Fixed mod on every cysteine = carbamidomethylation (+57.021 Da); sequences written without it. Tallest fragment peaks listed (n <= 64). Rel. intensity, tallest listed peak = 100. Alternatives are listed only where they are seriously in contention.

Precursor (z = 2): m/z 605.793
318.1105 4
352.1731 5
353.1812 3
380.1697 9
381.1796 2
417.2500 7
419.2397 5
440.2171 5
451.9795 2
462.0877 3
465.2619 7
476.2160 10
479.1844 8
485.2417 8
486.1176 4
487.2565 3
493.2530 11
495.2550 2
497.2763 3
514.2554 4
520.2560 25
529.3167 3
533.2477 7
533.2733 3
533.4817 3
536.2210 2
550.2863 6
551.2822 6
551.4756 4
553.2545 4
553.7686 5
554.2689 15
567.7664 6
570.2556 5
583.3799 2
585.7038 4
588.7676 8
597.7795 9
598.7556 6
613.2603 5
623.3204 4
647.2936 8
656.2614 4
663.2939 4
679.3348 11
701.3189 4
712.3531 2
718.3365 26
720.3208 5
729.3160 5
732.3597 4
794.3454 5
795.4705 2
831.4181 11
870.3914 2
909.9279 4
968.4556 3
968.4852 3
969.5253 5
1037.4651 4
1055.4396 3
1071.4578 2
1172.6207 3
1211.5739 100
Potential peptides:
1) NGAHLADDLER (prob. 0.99)
Modified residues: none
Formula: C49H79N17O19
Theoretical neutral mass: 1209.5738 Da
Cleavages seen: 6 of 10
Order not shown by the fragments: N1-G2, L9-R11
Assignments: a4 = 352.1731, b4 = 380.1697, y3 = 417.2500, b5-NH3 = 476.2160, b5 = 493.2530, y4-H2O = 514.2554, y9 2+ = 520.2560, y5 = 647.2936, y6-NH3 = 701.3189, y6 = 718.3365, b8 = 794.3454, y7 = 831.4181, y8 = 968.4852

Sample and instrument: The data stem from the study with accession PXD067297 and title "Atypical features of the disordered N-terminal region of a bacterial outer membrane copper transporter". The sample material stems from Caulobacter vibrioides NA1000. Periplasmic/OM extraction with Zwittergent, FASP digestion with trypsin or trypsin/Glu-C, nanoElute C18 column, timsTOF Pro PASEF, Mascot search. Sample conditions: strain: NA1000; medium: PYE. Enzyme: trypsin. Instrument of acquisition: timsTOF Pro.